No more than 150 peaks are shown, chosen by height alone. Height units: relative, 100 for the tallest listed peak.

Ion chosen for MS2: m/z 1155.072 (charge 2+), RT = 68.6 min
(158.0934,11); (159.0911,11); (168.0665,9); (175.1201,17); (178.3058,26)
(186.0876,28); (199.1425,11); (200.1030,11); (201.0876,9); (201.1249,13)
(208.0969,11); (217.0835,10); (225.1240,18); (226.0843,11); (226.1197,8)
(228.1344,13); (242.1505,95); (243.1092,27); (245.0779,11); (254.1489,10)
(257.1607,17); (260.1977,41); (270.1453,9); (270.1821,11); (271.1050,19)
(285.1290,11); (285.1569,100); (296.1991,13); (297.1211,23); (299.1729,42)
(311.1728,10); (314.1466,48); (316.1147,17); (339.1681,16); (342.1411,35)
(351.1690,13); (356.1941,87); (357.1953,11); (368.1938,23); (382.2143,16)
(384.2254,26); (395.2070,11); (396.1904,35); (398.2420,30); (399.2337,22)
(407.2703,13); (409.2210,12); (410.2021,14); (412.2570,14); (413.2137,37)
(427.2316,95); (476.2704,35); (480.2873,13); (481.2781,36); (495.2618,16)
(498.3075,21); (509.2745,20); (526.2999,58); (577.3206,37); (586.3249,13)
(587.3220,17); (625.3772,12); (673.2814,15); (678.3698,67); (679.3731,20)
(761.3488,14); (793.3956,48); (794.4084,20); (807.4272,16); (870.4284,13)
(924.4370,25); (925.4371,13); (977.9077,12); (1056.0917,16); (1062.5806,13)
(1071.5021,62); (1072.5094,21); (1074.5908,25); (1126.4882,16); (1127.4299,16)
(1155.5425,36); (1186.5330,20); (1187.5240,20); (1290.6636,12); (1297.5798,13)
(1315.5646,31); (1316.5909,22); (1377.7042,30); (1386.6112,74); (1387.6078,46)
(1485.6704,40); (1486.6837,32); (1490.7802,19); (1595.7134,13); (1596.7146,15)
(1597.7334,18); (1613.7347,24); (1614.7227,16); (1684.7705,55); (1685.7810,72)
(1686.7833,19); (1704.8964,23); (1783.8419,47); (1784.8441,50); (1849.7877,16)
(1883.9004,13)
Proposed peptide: LQNGVIAQVAEDFMDTTTN(+0.98)LK
Certainty: uncertain, 50%
Alternatives: LQNGIVAQVAEDFMDTTTN(+0.98)LK (uncertain, 45%)
These differ by one swap of neighbours.
Peak annotations (top candidate):
242.1505  b2
356.1941  b3
1386.6112  y12
1685.7810  y15 iso1
678.3698  y6
1071.5021  y9
1684.7705  y15
793.3956  y7
1387.6078  y12 iso1
299.1729  internal AQV
260.1977  y2
1485.6704  y13
577.3206  y5
413.2137  b4
396.1904  b4-NH3
476.2704  y4
1486.6837  y13 iso1
1315.5646  y11
384.2254  internal NGVI
924.4370  y8
1613.7347  y14
1072.5094  y9 iso1
1186.5330  y10
679.3731  y6 iso1
1686.7833  y15 iso2
225.1240  b2-NH3
316.1147  internal AED
339.1681  b3-NH3
495.2618  b5-NH3
807.4272  b8-NH3
1596.7146  y14-NH3
412.2570  internal VIAQ
1595.7134  y14-H2O
925.4371  y8 iso1
1297.5798  y11-H2O
625.3772  b6
270.1821  internal GVI
395.2070  b4-H2O
357.1953  b3 iso1

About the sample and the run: The sample: organism: Pseudodiploria clivosa; material: coral nubbin (tissue with skeleton). Enzyme: trypsin. Acquisition was done on Orbitrap Fusion Lumos.